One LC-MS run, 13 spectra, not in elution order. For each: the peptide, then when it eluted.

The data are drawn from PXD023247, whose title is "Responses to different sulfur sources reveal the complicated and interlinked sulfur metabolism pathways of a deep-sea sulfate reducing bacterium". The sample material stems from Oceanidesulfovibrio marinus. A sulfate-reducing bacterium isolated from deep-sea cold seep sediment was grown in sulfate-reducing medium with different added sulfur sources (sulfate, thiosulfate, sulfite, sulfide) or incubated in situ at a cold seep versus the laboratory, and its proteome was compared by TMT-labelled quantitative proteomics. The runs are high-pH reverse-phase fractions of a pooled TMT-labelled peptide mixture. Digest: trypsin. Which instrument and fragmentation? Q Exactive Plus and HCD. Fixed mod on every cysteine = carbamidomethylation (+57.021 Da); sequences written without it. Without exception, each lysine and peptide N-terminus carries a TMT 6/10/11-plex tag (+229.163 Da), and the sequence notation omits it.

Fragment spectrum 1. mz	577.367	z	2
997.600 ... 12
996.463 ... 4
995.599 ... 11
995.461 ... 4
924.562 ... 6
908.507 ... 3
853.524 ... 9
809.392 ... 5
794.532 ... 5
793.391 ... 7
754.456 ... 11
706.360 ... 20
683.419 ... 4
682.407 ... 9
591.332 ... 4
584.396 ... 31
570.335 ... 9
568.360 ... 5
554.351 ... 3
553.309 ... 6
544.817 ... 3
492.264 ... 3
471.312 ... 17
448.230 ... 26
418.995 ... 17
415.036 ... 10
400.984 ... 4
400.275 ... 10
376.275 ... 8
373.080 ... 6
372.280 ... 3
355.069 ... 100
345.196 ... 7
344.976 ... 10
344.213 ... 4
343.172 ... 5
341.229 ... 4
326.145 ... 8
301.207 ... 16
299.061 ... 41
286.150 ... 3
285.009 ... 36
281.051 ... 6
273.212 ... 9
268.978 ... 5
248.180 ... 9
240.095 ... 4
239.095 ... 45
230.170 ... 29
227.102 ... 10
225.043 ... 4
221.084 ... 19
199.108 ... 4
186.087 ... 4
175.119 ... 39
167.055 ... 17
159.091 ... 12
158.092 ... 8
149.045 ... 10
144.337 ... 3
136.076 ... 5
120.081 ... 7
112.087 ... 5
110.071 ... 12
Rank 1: AVALPLGQR, probability 99%
Fragment ions:
112.087	imm. R-17
158.092	y1-17
175.119	y1
230.170	cleaved tag
273.212	a1
286.150	y2-17
301.207	b1
343.172	y3-17
372.280	a2
400.275	b2
471.312	b3
553.309	y5-17
568.360	precursor-18(2+)
570.335	y5
584.396	b4
683.419	y6
754.456	y7
794.532	b6
853.524	y8
Elution time: 34.5 minutes

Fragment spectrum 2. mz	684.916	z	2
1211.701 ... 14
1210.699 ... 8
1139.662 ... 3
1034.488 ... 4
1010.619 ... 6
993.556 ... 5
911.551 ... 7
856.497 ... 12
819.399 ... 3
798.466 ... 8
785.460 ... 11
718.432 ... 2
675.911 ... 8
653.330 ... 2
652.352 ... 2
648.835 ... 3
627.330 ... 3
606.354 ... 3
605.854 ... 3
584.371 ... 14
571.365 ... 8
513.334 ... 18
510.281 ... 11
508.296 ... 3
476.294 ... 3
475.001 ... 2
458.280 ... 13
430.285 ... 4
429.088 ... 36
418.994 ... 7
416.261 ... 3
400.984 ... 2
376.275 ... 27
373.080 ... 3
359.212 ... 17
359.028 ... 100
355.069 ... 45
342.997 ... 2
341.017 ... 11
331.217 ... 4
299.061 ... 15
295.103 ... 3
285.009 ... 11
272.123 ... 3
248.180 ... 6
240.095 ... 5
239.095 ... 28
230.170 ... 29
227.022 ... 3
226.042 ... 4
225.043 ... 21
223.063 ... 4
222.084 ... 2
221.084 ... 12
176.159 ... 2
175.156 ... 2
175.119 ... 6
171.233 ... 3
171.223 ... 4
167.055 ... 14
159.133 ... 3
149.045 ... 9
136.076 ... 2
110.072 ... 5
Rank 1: EVLDVAHK, probability 99%
Fragment ions:
110.072	imm. H
230.170	cleaved tag
331.217	a1
359.212	b1
376.275	y1
430.285	a2
458.280	b2
513.334	y2
571.365	b3
584.371	y3
675.911	precursor-18(2+)
785.460	b5
798.466	y5
856.497	b6
911.551	y6
993.556	b7
1010.619	y7
Elution time: 26.7 minutes

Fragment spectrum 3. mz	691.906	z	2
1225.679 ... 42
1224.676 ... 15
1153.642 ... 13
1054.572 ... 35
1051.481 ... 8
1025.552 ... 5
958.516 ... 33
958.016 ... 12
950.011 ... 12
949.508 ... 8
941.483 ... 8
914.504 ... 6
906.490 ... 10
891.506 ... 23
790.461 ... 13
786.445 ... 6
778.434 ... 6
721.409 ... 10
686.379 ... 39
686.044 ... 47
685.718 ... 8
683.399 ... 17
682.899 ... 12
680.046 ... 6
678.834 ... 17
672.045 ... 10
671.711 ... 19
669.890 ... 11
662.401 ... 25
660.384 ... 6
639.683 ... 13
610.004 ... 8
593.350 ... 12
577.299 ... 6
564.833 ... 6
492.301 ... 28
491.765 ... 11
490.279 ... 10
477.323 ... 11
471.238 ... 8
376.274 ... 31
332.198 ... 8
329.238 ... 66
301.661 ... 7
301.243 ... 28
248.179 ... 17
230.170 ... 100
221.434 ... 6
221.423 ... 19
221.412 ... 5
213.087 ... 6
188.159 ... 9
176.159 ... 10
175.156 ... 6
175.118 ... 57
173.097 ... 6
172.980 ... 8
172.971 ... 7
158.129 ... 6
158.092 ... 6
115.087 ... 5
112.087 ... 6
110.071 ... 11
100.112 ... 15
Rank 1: VYTQGQTK, probability 99%
Fragment ions:
230.170	cleaved tag
301.243	a1
329.238	b1
376.274	y1
477.323	y2
492.301	b2
593.350	b3
662.401	y4
682.899	precursor-18(2+)
683.399	precursor-17(2+)
721.409	b4
778.434	b5
790.461	y5
891.506	y6
906.490	b6
1054.572	y7
Elution time: 17.6 minutes

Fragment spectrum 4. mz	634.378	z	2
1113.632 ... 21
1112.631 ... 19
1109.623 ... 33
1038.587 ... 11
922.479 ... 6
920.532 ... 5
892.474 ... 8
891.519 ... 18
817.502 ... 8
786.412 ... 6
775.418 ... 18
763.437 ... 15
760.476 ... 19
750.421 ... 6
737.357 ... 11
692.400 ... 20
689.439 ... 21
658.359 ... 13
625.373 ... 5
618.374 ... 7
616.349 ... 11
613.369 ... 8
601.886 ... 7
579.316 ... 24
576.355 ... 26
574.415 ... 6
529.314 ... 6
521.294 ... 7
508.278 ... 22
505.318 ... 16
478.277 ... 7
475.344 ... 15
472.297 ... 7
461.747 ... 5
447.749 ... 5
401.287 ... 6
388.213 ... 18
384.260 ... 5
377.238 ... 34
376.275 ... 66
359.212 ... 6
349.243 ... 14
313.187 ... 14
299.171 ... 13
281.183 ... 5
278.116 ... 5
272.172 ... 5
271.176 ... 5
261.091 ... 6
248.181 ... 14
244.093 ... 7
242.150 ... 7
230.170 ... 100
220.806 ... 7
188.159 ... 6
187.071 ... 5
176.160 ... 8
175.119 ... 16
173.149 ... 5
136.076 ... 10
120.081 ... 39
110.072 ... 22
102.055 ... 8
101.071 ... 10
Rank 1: FMALAEK, probability 99%
Fragment ions:
102.055	imm. E
120.081	imm. F
230.170	cleaved tag
349.243	a1
376.275	y1
377.238	b1
505.318	y2
508.278	b2
576.355	y3
579.316	b3
625.373	precursor-18(2+)
689.439	y4
692.400	b4
760.476	y5
763.437	b5
891.519	y6
892.474	b6
Elution time: 41.9 minutes

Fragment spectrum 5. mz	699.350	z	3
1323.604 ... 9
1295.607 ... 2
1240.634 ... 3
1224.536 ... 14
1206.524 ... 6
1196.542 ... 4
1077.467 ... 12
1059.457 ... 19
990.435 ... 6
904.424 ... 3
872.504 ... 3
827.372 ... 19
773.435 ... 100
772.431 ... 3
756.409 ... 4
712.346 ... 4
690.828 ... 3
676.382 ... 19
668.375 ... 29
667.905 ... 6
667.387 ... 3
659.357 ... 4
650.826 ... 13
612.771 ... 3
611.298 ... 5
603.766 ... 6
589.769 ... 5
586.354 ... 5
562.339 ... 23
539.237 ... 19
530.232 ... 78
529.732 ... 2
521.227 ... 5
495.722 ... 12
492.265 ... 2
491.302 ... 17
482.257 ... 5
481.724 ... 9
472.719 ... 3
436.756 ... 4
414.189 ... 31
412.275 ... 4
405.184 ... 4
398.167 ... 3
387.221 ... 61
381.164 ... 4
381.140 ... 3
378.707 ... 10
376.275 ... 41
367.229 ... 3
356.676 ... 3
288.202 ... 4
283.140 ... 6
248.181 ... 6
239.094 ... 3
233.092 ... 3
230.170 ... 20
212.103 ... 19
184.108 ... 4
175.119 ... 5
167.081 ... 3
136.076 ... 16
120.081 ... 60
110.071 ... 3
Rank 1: HDETDYSFVPNADK, probability 99%
Fragment ions:
110.071	imm. H
120.081	imm. F
136.076	imm. Y
184.108	internal PN-28
212.103	internal PN
230.170	cleaved tag
283.140	internal PNA
356.676	b4(2+)
367.229	b1
376.275	y1
378.707	y5-17(2+)
387.221	y5(2+)
398.167	internal PNAD
405.184	b5-18(2+)
414.189	b5(2+)
436.756	y6(2+)
482.257	b2
491.302	y2
495.722	b6(2+)
530.232	b7-18(2+)
539.237	b7(2+)
562.339	y3
603.766	b8-18(2+)
611.298	b3
612.771	b8(2+)
659.357	y4-17
676.382	y4
712.346	b4
756.409	y5-17
773.435	y5
827.372	b5
872.504	y6
990.435	b6
1059.457	b7-18
1077.467	b7
1196.542	a8
1206.524	b8-18
1224.536	b8
1295.607	a9
1323.604	b9
Elution time: 28.4 minutes

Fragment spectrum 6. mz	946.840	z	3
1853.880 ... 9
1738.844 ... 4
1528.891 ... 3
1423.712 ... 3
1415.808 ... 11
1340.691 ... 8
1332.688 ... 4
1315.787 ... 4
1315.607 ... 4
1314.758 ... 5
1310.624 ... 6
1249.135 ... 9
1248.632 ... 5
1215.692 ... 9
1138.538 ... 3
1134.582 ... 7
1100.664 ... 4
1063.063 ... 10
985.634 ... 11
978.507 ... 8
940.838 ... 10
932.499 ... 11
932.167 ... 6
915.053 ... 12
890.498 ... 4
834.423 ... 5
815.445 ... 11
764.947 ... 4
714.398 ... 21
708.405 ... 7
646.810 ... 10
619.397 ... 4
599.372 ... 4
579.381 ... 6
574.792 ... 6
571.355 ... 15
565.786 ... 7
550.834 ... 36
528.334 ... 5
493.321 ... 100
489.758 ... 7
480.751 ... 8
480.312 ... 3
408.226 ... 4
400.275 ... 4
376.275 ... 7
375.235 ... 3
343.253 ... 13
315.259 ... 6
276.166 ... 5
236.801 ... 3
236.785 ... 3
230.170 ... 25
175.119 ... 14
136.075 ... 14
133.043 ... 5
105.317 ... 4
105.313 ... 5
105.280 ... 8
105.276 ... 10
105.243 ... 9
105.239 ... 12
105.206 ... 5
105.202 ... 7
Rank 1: LGGAADTYCTAITVDDGKPVVTR, probability 99%
Fragment ions:
133.043	imm. C(cam)
136.075	imm. Y
175.119	y1
230.170	cleaved tag
276.166	y2
315.259	a1
343.253	b1
375.235	y3
400.275	b2
493.321	y7(2+)
528.334	b4
550.834	y8(2+)
571.355	y5
599.372	b5
708.405	y11(2+)
714.398	b6
764.947	y12(2+)
815.445	b7
940.838	precursor-18(3+)
978.507	b8
985.634	y7
1063.063	y17(2+)
1100.664	y8
1134.582	b18(2+)
1138.538	b9
1215.692	y9
1248.632	y22(2+)
1249.135	y22(2+)+i
1310.624	b11
1314.758	y10
1332.688	b22(2+)
1415.808	y11
1423.712	b12
1528.891	y12
1738.844	b15
1853.880	b16
Elution time: 38.7 minutes

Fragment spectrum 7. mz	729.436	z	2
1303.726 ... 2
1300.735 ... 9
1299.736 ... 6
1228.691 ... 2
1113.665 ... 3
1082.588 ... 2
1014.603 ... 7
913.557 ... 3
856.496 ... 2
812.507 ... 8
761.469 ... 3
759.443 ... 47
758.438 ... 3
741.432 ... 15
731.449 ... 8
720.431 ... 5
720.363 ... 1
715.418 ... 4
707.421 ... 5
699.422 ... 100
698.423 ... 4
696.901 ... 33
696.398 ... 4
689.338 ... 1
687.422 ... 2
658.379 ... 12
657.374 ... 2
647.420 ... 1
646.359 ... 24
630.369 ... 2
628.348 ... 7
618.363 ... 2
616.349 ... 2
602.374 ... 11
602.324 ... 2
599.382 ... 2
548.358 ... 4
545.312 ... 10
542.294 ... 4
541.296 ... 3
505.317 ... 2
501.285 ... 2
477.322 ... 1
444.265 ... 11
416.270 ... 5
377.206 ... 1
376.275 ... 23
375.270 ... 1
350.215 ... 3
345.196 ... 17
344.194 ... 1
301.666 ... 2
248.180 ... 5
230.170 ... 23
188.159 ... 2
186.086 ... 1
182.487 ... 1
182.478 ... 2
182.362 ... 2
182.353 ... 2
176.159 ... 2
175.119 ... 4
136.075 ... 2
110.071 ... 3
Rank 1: DVTTLPPEK, probability 99%
Fragment ions:
230.170	cleaved tag
345.196	b1
350.215	y4(2+)
376.275	y1
416.270	a2
444.265	b2
505.317	y2
545.312	b3
602.374	y3
618.363	a4
628.348	b4-18
646.359	b4
699.422	y4
720.431	precursor-18(2+)
731.449	a5
741.432	b5-18
759.443	b5
812.507	y5
856.496	b6
913.557	y6
1014.603	y7
1082.588	b8
1113.665	y8
Elution time: 29.3 minutes

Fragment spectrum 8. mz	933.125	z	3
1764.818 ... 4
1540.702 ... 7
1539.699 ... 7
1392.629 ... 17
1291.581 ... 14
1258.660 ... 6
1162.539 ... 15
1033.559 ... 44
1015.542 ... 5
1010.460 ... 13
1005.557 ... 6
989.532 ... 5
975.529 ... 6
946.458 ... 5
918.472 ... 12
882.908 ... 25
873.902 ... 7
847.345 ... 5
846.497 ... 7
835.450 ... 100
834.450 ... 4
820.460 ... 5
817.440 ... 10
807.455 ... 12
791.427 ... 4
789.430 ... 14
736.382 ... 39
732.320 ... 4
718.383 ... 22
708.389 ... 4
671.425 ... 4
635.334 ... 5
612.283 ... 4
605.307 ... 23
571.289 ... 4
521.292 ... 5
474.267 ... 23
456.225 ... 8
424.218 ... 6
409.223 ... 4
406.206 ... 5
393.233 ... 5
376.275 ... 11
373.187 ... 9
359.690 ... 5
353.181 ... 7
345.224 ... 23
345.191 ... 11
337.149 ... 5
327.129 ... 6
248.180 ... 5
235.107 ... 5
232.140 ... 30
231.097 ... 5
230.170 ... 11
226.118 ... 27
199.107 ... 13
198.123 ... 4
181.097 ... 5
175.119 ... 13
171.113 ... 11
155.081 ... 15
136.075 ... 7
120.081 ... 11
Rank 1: YQGGTVPTPGAFTEEDEALMELGR, probability 99%
Fragment ions:
120.081	imm. F
136.075	imm. Y
155.081	internal PG
171.113	internal LG
175.119	y1
181.097	internal PT-18
199.107	internal PT
226.118	internal PGA
230.170	cleaved tag
231.097	internal TE
232.140	y2
345.224	y3
353.181	internal PTPG
373.187	internal PGAF
393.233	b1
424.218	internal PTPGA
474.267	y4
521.292	b2
571.289	internal PTPGAF
605.307	y5
635.334	b4
708.389	a5
736.382	b5
789.430	y7
807.455	a6
817.440	b6-18
835.450	b6
873.902	y16-18(2+)
882.908	y16(2+)
918.472	y8
1005.557	a8
1015.542	b8-18
1033.559	b8
1162.539	y10
1258.660	b11
1291.581	y11
1392.629	y12
1539.699	y13
1540.702	y13+i
1764.818	y16
Elution time: 50.9 minutes

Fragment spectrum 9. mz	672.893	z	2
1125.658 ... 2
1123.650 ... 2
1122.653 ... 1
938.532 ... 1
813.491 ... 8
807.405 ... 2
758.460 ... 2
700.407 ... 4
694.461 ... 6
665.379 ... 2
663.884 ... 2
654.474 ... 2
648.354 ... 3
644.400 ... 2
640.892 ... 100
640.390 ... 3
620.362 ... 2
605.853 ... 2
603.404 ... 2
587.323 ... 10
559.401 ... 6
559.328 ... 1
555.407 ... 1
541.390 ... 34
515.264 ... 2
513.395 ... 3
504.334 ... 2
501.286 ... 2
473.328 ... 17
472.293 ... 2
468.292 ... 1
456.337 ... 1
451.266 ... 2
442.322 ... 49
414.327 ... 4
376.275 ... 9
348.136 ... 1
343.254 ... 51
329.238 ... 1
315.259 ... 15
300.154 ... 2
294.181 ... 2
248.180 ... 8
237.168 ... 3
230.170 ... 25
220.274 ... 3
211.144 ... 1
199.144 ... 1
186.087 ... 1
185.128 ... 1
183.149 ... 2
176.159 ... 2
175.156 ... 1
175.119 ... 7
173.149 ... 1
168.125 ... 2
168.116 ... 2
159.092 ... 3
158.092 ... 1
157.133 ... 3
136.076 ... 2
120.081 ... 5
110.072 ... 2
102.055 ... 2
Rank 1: LEDLLPLM[Oxidation]R, probability 99%
Fragment ions:
102.055	imm. E
158.092	y1-17
175.119	y1
230.170	cleaved tag
315.259	a1
343.254	b1
468.292	y4-64
472.293	b2
515.264	y4-17
559.328	a3
587.323	b3
640.892	precursor-64(2+)
663.884	precursor-18(2+)
694.461	y6-64
700.407	b4
758.460	y6
813.491	b5
938.532	y8-64
Elution time: 50.2 minutes

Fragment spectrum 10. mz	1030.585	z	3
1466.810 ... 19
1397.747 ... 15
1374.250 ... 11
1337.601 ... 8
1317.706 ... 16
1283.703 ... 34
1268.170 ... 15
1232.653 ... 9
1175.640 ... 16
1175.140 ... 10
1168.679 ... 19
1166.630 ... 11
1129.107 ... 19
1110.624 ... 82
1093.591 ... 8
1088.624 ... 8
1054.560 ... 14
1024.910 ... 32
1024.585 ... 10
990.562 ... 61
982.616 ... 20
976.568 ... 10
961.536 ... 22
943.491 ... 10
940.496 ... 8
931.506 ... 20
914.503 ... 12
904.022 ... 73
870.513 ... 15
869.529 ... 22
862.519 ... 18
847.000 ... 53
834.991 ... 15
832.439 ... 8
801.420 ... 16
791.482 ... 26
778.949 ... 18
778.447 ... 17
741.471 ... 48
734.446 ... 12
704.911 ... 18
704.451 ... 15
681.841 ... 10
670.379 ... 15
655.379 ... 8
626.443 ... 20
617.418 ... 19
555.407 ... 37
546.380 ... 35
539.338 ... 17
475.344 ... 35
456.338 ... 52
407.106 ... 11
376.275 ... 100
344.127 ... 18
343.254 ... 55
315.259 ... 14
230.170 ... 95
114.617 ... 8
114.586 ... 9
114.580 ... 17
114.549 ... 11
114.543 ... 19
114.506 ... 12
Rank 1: LIVADQIADDNPQKPVLMMYK, probability 99%
Fragment ions:
230.170	cleaved tag
315.259	a1
343.254	b1
376.275	y1
456.338	b2
539.338	y2
555.407	b3
626.443	b4
670.379	y3
734.446	y8(2+)
741.471	b5
801.420	y4
847.000	y10(2+)
869.529	b6
904.022	y11(2+)
914.503	y5
961.536	y12(2+)
982.616	b7
990.562	b14(2+)
1024.585	precursor-18(3+)
1024.910	precursor-17(3+)
1054.560	y14(2+)
1088.624	b16(2+)
1093.591	y7-17
1110.624	y7
1166.630	y16-17(2+)
1168.679	b9
1175.140	y16(2+)
1175.640	y16(2+)+i
1232.653	y17(2+)
1268.170	y18(2+)
1283.703	b10
1317.706	y19(2+)
1374.250	y20(2+)
1397.747	b11
Elution time: 52.7 minutes

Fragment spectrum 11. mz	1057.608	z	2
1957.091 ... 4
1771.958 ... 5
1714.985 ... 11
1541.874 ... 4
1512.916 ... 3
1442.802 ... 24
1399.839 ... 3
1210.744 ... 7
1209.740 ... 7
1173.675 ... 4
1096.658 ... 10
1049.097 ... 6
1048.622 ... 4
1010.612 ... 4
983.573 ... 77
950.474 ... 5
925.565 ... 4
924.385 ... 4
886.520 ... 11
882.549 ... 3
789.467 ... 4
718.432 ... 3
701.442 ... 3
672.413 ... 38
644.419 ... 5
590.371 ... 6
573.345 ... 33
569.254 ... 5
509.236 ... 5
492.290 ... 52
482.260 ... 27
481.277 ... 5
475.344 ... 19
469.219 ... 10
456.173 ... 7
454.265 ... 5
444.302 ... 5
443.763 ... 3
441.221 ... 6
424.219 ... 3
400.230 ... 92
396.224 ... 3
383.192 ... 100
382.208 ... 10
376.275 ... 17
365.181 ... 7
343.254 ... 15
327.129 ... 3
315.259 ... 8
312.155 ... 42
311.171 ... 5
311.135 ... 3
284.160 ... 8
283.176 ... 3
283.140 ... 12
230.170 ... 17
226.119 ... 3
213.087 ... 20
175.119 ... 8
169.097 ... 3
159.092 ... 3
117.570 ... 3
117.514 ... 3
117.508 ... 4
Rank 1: LTEVPIQYLLISDPQR, probability 99%
Fragment ions:
175.119	y1
230.170	cleaved tag
315.259	a1
343.254	b1
400.230	y3
444.302	b2
573.345	b3
644.419	a4
672.413	b4
882.549	b6
1010.612	b7
1049.097	precursor-17(2+)
1173.675	b8
1399.839	b10
1442.802	y12
1512.916	b11
1541.874	y13
1714.985	b13
1771.958	y15
Elution time: 56.9 minutes

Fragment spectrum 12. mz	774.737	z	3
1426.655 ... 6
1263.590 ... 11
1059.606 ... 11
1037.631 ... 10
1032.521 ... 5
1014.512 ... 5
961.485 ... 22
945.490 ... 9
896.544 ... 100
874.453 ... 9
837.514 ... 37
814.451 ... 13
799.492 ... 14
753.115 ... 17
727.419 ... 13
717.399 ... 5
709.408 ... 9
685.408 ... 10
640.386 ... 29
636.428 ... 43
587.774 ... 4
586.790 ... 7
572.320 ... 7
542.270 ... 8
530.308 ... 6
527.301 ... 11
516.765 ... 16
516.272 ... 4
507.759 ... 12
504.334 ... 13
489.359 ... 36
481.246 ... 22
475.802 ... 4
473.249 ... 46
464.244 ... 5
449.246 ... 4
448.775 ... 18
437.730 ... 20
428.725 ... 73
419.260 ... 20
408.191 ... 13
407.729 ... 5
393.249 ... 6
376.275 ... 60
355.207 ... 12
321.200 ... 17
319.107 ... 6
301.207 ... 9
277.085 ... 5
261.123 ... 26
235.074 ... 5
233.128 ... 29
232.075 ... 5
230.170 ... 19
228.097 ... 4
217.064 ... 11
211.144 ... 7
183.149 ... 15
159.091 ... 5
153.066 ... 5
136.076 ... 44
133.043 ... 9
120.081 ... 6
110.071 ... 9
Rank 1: APELSM[Oxidation]ASCAYPYFIK, probability 99%
Fragment ions:
120.081	imm. F
133.043	imm. C(cam)
136.076	imm. Y
217.064	internal SM[Oxidation]-18
230.170	cleaved tag
232.075	internal CA
233.128	internal YP-28
235.074	internal SM[Oxidation]
261.123	internal YP
301.207	b1
319.107	internal ASC
376.275	y1
408.191	internal PYF
448.775	y5(2+)
489.359	y2
527.301	b3
530.308	y6(2+)
636.428	y3
640.386	b4
709.408	b5-18
727.419	b5
799.492	y4
874.453	b6
896.544	y5
945.490	b7
1014.512	b8-18
1032.521	b8
1059.606	y6
1263.590	b10
1426.655	b11
Probable second peptide in the scan: GDLGLEM[Oxidation]PLISLPVHQK (3+, m/z 774.45): y2 504.334, b4 572.320, b5 685.408, b6 814.451, y5 837.514, b7 961.485, y7 1037.631
Elution time: 47.9 minutes

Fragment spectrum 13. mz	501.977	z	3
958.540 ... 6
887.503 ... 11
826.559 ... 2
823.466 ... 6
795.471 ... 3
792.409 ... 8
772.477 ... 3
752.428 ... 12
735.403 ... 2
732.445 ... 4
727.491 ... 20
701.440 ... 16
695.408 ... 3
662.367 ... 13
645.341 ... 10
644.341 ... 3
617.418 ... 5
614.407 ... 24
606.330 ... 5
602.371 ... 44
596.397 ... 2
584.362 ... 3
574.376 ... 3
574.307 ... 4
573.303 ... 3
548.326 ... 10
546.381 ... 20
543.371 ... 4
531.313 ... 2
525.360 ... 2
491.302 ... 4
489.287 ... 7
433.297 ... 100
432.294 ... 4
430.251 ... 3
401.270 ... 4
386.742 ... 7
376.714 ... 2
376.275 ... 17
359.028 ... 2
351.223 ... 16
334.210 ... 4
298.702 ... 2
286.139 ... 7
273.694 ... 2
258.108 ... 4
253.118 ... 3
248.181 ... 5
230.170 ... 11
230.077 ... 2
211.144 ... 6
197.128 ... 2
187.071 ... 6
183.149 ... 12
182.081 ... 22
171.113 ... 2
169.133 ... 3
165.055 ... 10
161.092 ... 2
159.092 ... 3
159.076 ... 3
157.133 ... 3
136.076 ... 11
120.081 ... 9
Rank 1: ATSLVADALGK, probability 99%
Fragment ions:
159.076	internal AD-28
171.113	internal VA
187.071	internal AD
230.170	cleaved tag
258.108	internal ADA
273.694	y3(2+)
286.139	internal VAD
376.275	y1
433.297	y2
489.287	b3
546.381	y3
574.376	a4
584.362	b4-18
602.371	b4
617.418	y4
701.440	b5
732.445	y5
772.477	b6
887.503	b7
958.540	b8
Elution time: 44.6 minutes